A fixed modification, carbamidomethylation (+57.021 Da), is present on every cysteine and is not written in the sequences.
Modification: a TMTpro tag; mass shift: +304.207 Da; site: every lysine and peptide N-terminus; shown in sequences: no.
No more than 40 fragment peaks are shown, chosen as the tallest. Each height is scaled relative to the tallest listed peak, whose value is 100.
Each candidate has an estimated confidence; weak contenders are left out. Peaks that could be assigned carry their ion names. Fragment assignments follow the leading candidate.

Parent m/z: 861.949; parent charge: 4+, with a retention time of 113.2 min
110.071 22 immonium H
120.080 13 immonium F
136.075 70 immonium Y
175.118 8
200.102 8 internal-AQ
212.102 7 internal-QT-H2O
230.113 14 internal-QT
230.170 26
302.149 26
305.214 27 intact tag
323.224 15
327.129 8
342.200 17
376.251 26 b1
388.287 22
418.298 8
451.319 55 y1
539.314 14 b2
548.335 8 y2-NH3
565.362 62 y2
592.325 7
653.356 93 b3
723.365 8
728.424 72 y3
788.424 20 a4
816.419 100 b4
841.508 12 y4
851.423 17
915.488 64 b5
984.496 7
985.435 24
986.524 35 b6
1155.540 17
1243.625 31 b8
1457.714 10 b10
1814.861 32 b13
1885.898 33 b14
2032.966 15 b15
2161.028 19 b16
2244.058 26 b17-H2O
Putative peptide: AYNYVAQEVDGYHAFQTLTQIYNK (99%)
PTMs: only the fixed ones
Theoretical neutral mass: 3443.7647 Da
Intensity explained: 81%
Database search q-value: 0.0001
Taxon: Mus musculus
Neutral mass: 3443.767 Da
Residues the ladder does not order: Q7-E8, V9-D10, G11-H13, T17-Q20

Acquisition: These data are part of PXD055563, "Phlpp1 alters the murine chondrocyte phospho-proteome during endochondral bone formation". Source species: Mus musculus. Experimental condition: material: chondrocytes; extract: total protein (unenriched); fraction: 12. Enzymatic digestion was performed using trypsin. Data were collected on Orbitrap Fusion Lumos.